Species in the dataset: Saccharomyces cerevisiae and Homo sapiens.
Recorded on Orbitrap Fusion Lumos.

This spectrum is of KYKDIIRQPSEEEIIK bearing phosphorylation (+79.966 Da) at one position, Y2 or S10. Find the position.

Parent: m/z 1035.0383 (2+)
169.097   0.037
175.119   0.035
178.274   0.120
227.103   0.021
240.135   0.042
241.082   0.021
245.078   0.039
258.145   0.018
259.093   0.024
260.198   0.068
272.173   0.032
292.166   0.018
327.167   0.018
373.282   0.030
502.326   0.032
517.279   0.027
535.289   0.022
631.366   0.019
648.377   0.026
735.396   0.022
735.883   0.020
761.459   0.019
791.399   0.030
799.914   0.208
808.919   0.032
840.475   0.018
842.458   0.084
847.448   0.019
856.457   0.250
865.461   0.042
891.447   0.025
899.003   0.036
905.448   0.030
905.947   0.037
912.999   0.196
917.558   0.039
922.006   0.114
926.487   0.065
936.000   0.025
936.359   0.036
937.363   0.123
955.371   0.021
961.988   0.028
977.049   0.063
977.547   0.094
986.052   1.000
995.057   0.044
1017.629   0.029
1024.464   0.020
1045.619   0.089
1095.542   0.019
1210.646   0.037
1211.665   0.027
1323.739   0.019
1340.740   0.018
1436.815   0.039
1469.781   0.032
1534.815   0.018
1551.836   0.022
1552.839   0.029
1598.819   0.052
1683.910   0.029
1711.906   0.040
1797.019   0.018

Site = S10; peptide = KYKDIIRQPS[Phospho]EEEIIK. Ion(s) b5 at 648.377, b7 at 917.558 and b8 at 1045.619: match for S10, no match for Y2.

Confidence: confident, 99%
Fragment ions:
y2	260.198
y3	373.282
y4	502.326
y5	631.366
y8	1024.464
b2	292.166
b4	535.289
b5	648.377
b6	761.459
b7	917.558
b8	1045.619
b14++	905.448
b15++	961.988
y8-H3PO4	926.487
y10-H3PO4	1210.646
y11-H3PO4	1323.739
y12-H3PO4	1436.815
y13-H3PO4	1551.836
y14-H3PO4++	840.475
y15-H3PO4++	922.006
b4-H2O	517.279
b11-H3PO4	1340.740
b12-H3PO4	1469.781
b12-H3PO4++	735.396
b13-H3PO4	1598.819
b13-H3PO4++	799.914
b14-H3PO4	1711.906
b14-H3PO4++	856.457
b15-H3PO4++	912.999
a8	1017.629
p-H3PO4++	986.052
EE-H2O internal	241.082
EE internal	259.093
b14++ isotope	905.947
y10-H3PO4 isotope	1211.665
y13-H3PO4 isotope	1552.839